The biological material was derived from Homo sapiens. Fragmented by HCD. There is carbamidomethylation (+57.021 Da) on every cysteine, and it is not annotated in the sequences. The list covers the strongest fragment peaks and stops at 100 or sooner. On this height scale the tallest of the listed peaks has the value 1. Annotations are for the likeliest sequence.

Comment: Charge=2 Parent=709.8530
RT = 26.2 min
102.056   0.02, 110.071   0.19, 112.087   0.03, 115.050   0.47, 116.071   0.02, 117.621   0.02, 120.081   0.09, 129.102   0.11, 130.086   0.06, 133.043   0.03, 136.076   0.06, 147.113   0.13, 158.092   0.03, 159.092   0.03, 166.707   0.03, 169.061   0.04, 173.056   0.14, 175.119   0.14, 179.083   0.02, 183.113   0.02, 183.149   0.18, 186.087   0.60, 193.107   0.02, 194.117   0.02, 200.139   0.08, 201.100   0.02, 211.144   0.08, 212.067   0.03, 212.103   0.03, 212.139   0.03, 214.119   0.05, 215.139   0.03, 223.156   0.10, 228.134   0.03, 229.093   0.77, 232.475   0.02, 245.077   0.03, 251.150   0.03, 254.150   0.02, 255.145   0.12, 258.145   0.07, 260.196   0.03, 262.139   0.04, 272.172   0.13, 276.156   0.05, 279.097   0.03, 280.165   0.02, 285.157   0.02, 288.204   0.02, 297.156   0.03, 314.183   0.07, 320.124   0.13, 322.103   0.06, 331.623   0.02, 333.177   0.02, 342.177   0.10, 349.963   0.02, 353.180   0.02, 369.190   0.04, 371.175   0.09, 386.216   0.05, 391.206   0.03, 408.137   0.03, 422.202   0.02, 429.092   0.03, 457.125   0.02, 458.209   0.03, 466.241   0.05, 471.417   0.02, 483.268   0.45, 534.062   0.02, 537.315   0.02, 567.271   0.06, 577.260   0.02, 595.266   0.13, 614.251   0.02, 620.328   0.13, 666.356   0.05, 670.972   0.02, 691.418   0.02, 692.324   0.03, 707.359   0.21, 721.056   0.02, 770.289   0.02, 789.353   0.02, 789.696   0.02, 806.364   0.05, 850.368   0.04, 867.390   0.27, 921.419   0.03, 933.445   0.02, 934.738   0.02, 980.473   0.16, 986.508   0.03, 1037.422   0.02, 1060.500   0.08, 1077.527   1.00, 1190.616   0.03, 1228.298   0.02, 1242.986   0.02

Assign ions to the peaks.
110.071 -> imm(H) | 112.087 -> imm(R-NH3) | 115.050 -> b1 | 133.043 -> imm(C(cam)) | 158.092 -> y1-NH3 | 175.119 -> y1 | 183.149 -> int LP-CO | 200.139 -> int NL-CO | 201.100 -> a2 | 211.144 -> int LP | 212.067 -> b2-NH3 | 212.103 -> int PN | 228.134 -> int NL | 229.093 -> b2 | 255.145 -> y2-NH3 | 272.172 -> y2 | 314.183 -> a3 | 342.177 -> b3 | 369.190 -> y3-NH3 | 371.175 -> int PLC | 386.216 -> y3 | 422.202 -> b4-NH3 | 458.209 -> int PLCS | 466.241 -> y4-NH3 | 483.268 -> y4 | 595.266 -> int PLCSH | 620.328 -> y5 | 692.324 -> int PLCSHP | 707.359 -> y6 | 850.368 -> y7-NH3 | 867.390 -> y7 | 980.473 -> y8 | 1060.500 -> y9-NH3 | 1077.527 -> y9 | 1190.616 -> y10

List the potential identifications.
1. (+43.01)-ANLPLCSHPNPR 99%

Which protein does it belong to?
Spermidine synthase (SRM, P19623), residues 84 to 95.

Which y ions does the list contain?
y1, y2, y3, y4, y5, y6, y7, y8, y9 and y10.

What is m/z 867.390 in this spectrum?
The peak at m/z 867.390 is assigned to y7, which represents the last 7 residues (CSHPNPR), charge 1+.